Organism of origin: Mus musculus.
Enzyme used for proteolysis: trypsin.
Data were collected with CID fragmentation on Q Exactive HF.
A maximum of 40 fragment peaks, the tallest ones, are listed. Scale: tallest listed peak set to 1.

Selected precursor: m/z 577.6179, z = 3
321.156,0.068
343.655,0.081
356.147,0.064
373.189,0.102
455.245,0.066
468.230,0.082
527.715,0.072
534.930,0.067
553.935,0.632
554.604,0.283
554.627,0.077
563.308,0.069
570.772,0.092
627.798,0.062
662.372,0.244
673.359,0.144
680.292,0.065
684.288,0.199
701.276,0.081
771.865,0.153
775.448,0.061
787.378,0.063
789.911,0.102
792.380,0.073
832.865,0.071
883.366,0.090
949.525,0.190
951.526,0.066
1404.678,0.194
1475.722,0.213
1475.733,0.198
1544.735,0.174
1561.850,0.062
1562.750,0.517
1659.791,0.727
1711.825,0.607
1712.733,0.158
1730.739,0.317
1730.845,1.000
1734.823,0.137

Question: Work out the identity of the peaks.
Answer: [(1730.845, "prec"), (1659.791, "y16"), (553.935, "y16^3"), (1562.750, "y15"), (662.372, "y6"), (1475.722, "y14"), (1404.678, "y13"), (949.525, "y9"), (1544.735, "y15-18"), (563.308, "y5"), (775.448, "y7")]

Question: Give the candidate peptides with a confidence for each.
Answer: APSAC(+57.02)ASHSSLVSSIEK
Reliability: firm
Lower-ranked matches: none found